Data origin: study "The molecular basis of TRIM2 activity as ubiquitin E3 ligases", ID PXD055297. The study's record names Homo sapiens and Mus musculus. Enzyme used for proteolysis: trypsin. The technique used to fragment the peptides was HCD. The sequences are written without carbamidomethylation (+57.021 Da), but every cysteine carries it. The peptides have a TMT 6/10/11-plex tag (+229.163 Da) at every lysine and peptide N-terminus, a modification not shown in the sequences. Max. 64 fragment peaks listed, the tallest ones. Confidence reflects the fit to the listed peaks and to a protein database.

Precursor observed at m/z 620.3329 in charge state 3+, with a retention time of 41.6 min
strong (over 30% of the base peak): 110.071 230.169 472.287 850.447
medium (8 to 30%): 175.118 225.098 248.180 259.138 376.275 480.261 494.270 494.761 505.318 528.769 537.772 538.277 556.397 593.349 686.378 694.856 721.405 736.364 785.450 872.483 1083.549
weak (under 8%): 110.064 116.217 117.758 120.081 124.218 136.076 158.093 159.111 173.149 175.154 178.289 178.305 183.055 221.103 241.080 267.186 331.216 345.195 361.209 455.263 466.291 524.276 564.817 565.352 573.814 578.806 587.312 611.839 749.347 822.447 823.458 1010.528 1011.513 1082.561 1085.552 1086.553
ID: TYVQEHSVVDPVTR (0.99)
PTMs: only the fixed ones
Calculated mass: 1857.9788 Da
Precursor error: -1.0 ppm
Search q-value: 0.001
Measured neutral mass: 1857.977 Da
Order not shown by the fragments: Y2-V3, P11-T13
Ion assignments: 110.07 (H immonium), 136.08 (Y immonium), 158.09 (y1-NH3), 175.12 (y1), 225.10 (int. HS), 230.17 (intact tag), 259.14 (y2-NH3), 331.22 (b1), 455.26 (y4-NH3), 472.29 (y4), 528.77 (b7-H2O++), 537.77 (b7++), 538.28 (b7++ 13C), 565.35 (a3), 587.31 (y5), 593.35 (b3), 686.38 (y6), 721.41 (b4), 785.45 (y7), 822.45 (a5), 823.46 (a5 13C), 850.45 (b5), 872.48 (y8)